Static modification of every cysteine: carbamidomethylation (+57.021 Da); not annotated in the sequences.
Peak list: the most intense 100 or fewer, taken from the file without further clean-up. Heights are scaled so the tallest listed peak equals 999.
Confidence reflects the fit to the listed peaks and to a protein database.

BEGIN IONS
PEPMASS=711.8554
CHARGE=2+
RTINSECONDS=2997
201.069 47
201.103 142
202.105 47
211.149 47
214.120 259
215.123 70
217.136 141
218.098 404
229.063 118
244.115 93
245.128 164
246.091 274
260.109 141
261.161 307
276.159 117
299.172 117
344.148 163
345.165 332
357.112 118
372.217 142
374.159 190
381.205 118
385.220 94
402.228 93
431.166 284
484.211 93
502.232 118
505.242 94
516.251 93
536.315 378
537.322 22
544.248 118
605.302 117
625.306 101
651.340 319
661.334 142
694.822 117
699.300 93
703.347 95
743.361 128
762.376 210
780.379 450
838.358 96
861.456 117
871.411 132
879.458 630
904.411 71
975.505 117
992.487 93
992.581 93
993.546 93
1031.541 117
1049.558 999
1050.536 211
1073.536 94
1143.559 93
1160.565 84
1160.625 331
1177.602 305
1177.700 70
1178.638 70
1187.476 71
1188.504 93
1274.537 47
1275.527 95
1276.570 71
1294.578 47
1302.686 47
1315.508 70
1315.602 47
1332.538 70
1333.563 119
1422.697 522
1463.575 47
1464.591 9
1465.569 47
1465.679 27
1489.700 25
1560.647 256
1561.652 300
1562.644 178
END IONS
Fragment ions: y2 +NK 261.161 | y4 +FK 536.315 | y5 +D 651.340 | y6 +E 780.379 | y7 +V 879.458 | y9 +GL 1049.558 | y10 +Q 1177.602 | b2 +NM 246.091 | b4 +QG 431.166 | b5 +L 544.248 | b11 1276.570 | y3-NH3 372.217 | y6-H2O 762.376 | y7-H2O 861.456 | y8-NH3 975.505 | y9-H2O 1031.541 | y10-NH3 1160.565 | b2-NH3 229.063 | b6-H2O 625.306 | a2 218.098 | p-NH3(2+) 703.347 | p 1422.697 | y4 13C 537.322
Top hit: NMQGLVEDFKNK
Assignment confidence: secure
Mods: none; Calculated monoisotopic mass: 1421.6973 Da; Precursor mass error: -0.7 ppm; Share of listed intensity explained: 49%; Cleavages seen: 9 of 11; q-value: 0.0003; Stretches of unproven order: N1-M2, F9-K10

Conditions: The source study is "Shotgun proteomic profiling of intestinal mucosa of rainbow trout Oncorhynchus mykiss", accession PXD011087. The sample derives from Oncorhynchus mykiss. Conditions of this sample: material: posterior intestinal mucosa; treatment: Yersinia ruckeri biotype 2 (A7959-11) bath exposure; time: 3 days post exposure; extract: FASP tryptic digest. The peptides come from proteins digested with trypsin. Instrument: TripleTOF 5600.